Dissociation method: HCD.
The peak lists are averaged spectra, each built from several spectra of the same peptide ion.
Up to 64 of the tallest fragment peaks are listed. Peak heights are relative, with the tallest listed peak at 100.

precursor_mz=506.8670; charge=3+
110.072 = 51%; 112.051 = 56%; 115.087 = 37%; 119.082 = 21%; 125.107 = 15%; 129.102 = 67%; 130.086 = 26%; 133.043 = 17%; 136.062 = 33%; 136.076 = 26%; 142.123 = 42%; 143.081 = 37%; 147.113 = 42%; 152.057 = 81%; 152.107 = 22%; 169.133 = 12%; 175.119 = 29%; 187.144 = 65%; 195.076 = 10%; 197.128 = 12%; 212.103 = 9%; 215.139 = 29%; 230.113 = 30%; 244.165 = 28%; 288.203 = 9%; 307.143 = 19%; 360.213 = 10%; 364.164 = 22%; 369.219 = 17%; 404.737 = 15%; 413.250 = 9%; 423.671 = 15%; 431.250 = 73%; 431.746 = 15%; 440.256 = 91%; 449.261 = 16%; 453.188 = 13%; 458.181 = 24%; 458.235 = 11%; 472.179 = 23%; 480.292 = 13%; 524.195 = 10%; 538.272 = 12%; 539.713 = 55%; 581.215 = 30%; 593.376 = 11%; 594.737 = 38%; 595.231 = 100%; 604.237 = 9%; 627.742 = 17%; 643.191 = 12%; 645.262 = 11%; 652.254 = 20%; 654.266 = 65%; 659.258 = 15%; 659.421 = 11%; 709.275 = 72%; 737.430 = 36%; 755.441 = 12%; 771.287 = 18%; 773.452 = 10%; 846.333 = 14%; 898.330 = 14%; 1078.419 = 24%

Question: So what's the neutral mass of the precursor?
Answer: 1517.579 Da [(m/z − 1.00728) × 3].

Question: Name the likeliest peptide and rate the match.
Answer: LTQYS[+79.9663]HGAGC[+57.0215]GC[+57.0215]K
How sure: 99%
Close rivals: n/a

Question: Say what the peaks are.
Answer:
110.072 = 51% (Imm-H); 112.051 = 56% (?); 115.087 = 37% (?); 119.082 = 21% (?); 125.107 = 15% (?); 129.102 = 67% (y1-H2O+); 130.086 = 26% (y1-NH3+); 133.043 = 17% (Imm-C(cam)); 136.062 = 33% (?); 136.076 = 26% (Imm-Y); 142.123 = 42% (?); 143.081 = 37% (?); 147.113 = 42% (y1+); 152.057 = 81% (?); 152.107 = 22% (?); 169.133 = 12% (?); 175.119 = 29% (?); 187.144 = 65% (a2+); 195.076 = 10% (?); 197.128 = 12% (b2-H2O+); 212.103 = 9% (?); 215.139 = 29% (b2+); 230.113 = 30% (?); 244.165 = 28% (?); 288.203 = 9% (?); 307.143 = 19% (y2+); 360.213 = 10% (?); 364.164 = 22% (y3+); 369.219 = 17% (?); 404.737 = 15% (?); 413.250 = 9% (?); 423.671 = 15% (y8++); 431.250 = 73% (?); 431.746 = 15% (?); 440.256 = 91% (?); 449.261 = 16% (?); 453.188 = 13% (?); 458.181 = 24% (y9-H3PO4++); 458.235 = 11% (?); 472.179 = 23% (?); 480.292 = 13% (?); 524.195 = 10% (y4+); 538.272 = 12% (?); 539.713 = 55% (y10-H3PO4++); 581.215 = 30% (y5+); 593.376 = 11% (?); 594.737 = 38% (?); 595.231 = 100% (?); 604.237 = 9% (?); 627.742 = 17% (?); 643.191 = 12% (?); 645.262 = 11% (?); 652.254 = 20% (y6+); 654.266 = 65% (y12-H3PO4++); 659.258 = 15% (?); 659.421 = 11% (?); 709.275 = 72% (y7+); 737.430 = 36% (?); 755.441 = 12% (?); 771.287 = 18% (?); 773.452 = 10% (?); 846.333 = 14% (y8+); 898.330 = 14% (?); 1078.419 = 24% (y10-H3PO4+)

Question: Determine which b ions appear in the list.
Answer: b2.

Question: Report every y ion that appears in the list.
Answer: y1, y2, y3, y4, y5, y6, y7 and y8.

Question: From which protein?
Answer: Selenide, water dikinase (selD, P16456), residues 8 to 20.

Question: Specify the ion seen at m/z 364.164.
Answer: For m/z 364.164, the assignment is y3+: the last 3 residues (GCK), charge 1+.